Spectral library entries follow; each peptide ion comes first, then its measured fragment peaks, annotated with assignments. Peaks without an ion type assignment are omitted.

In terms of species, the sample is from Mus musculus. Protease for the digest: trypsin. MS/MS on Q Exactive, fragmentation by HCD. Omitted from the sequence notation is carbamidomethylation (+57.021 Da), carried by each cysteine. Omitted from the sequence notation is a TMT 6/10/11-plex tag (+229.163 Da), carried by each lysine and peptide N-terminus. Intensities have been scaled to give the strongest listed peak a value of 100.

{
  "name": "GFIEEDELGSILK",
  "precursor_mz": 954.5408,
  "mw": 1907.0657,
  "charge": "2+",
  "ms2": [[120.081,5,"imm(F)"],[230.170,100,"cleaved tag"],[243.134,2,"internal-IE"],[245.077,5,"internal-ED"],[259.197,13,"a1"],[287.192,45,"b1"],[359.249,3,"y1-NH3"],[376.276,72,"y1"],[406.265,50,"a2"],[434.260,66,"b2"],[489.360,44,"y2"],[519.349,19,"a3"],[547.344,29,"b3"],[602.444,11,"y3"],[648.392,9,"a4"],[676.387,32,"b4"],[689.476,9,"y4"],[746.497,23,"y5"],[777.433,5,"a5"],[805.430,14,"b5"],[859.581,12,"y6"],[902.445,2,"b6-H2O"],[920.456,48,"b6"],[945.536,4,"prec-H2O++"],[970.612,4,"y7-H2O"],[988.624,12,"y7"],[1021.505,6,"a7"],[1031.484,2,"b7-H2O"],[1049.499,26,"b7"],[1103.651,4,"y8"],[1134.593,2,"a8"],[1162.586,8,"b8"],[1219.606,7,"b9"],[1232.693,4,"y9"],[1278.642,3,"a10"],[1288.627,8,"b10-H2O"],[1306.638,8,"b10"],[1361.739,4,"y10"],[1401.711,5,"b11-H2O"],[1419.724,2,"b11"],[1474.811,2,"y11"],[1532.801,2,"b12"]]
}
Conf.: near certain

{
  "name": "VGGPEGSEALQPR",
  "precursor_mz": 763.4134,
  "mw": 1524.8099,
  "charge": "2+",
  "ms2": [[101.071,6,"imm(Q)"],[102.055,3,"imm(E)"],[112.087,6,"imm(R-NH3)"],[158.093,8,"y1-NH3"],[175.119,22,"y1"],[230.171,100,"cleaved tag"],[255.146,15,"y2-NH3"],[272.172,13,"y2"],[301.244,20,"a1"],[329.239,19,"b1"],[386.262,11,"b2"],[415.289,5,"a3"],[443.283,13,"b3"],[584.352,14,"y5"],[669.379,7,"b5"],[726.400,5,"b6"],[813.429,3,"b7"],[857.447,11,"y8"],[914.485,3,"a8"],[942.473,11,"b8"],[1013.511,13,"b9"],[1083.542,5,"y10"],[1126.591,5,"b10"],[1140.567,3,"y11"],[1197.585,15,"y12"],[1254.656,2,"b11"]]
}
Conf.: near certain